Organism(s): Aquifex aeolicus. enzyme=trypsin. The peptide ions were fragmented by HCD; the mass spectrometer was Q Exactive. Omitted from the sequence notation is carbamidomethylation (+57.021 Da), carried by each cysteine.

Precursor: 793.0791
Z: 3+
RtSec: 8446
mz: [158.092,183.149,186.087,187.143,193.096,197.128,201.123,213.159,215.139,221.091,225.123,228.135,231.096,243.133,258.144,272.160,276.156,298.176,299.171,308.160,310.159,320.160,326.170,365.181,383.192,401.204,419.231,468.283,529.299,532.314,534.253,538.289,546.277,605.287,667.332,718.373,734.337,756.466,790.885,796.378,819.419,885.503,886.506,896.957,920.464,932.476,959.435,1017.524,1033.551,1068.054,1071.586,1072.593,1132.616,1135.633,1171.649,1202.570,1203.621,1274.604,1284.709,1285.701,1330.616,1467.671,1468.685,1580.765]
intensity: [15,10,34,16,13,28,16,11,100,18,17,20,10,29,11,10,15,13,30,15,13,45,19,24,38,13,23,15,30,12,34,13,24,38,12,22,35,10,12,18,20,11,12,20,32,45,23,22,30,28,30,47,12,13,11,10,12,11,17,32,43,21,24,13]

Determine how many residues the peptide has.
Its length is 22 residues.

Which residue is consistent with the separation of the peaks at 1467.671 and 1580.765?
The residue matching the gap of 113.094 is leucine or isoleucine (L/I), residue mass 113.084.

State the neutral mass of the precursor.
Using (m/z − 1.00728) × 3, the mass is 2376.215 Da.

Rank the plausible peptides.
ELTGIALVLHGASGVYEEYVEK (0.99)

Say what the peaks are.
215.14 a2 | 932.48 y17²⁺ | 1330.62 y12 | 383.19 b4-H2O | 734.34 y13²⁺ | 920.46 b18²⁺ | 243.13 b2 | 1068.05 y20²⁺ | 1468.69 y13 iso1 | 959.44 y7 | 1017.52 y19²⁺ | 1467.67 y13 | 896.96 y16²⁺ | 326.17 b3-H2O | 796.38 y6 | 225.12 b2-H2O | 276.16 y2 | 1580.77 y14 | 538.29 y4 | 401.20 b4 | 667.33 y5 | 790.89 y14²⁺ | 213.16 int. LV | 258.14 y2-H2O | 272.16 int. LTG | 1202.57 y10
Probably co-isolated: GYVVITEIGQDAVLTTLAGQDSK [z=3] - 221.09 b2 | 320.16 b3 | 419.23 b4 | 532.31 b5 | 534.25 y5 | 605.29 y6 | 718.37 y7 | 819.42 y8 | 1033.55 y10 | 1132.62 y11